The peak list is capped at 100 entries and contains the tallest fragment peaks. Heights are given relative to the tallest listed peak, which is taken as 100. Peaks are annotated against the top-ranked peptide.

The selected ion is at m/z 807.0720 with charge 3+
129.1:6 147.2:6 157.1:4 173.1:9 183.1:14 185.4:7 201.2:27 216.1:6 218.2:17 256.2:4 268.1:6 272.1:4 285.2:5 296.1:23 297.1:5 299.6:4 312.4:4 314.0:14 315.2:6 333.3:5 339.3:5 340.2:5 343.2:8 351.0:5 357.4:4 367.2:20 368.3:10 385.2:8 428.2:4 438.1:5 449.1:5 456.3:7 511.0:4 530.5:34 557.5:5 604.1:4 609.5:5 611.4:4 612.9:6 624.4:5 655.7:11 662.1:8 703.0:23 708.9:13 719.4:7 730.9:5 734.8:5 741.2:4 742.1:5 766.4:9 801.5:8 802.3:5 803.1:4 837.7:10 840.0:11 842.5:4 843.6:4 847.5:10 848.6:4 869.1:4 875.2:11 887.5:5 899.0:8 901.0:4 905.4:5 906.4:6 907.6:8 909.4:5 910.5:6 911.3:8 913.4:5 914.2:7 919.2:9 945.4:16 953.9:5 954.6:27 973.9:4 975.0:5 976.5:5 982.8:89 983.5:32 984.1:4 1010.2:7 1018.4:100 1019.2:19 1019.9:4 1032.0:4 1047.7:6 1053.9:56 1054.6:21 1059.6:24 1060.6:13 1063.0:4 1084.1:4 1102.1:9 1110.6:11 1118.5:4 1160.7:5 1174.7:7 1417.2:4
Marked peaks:
* 147.2 = y1
* 218.2 = y2
* 333.3 = y3
* 719.4 = y7
* 847.5 = y8
* 1059.6 = y10
* 530.5 = y10²⁺
* 1174.7 = y11
* 875.2 = y16²⁺
* 910.5 = y17²⁺
* 982.8 = y19²⁺
* 655.7 = y19³⁺
* 1018.4 = y20²⁺
* 1053.9 = y21²⁺
* 703.0 = y21³⁺
* 1110.6 = y22²⁺
* 201.2 = b2
* 385.2 = b4
* 456.3 = b5
* 129.1 = y1-H2O
* 183.1 = b2-H2O
* 296.1 = b3-H2O
* 367.2 = b4-H2O
* 173.1 = a2
* 976.5 = a11
* 848.6 = y8 M+1
* 1060.6 = y10 M+1
Best candidate: EALAAGSAAFDKLDPDKDGTLDAK [very strong, 99%]
PTMs: none
Molecular formula: C104H167N27O39
Monoisotopic mass: 2418.1914 Da
Bond coverage: 13 of 23
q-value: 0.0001
Order not fixed by the main ion series: E1-A2, G6-S7, A9-L13, P15-D16, D18-L21

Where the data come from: The sample derives from Methylorubrum extorquens PA1. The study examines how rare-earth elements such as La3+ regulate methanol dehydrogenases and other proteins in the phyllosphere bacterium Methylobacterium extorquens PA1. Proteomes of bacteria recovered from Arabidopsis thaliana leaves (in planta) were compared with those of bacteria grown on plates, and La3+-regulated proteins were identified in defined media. The digesting enzyme was trypsin. Instrument used: Orbitrap Fusion. Fragmentation used: HCD. Low-resolution MS/MS; allow 0.5 m/z on fragment masses.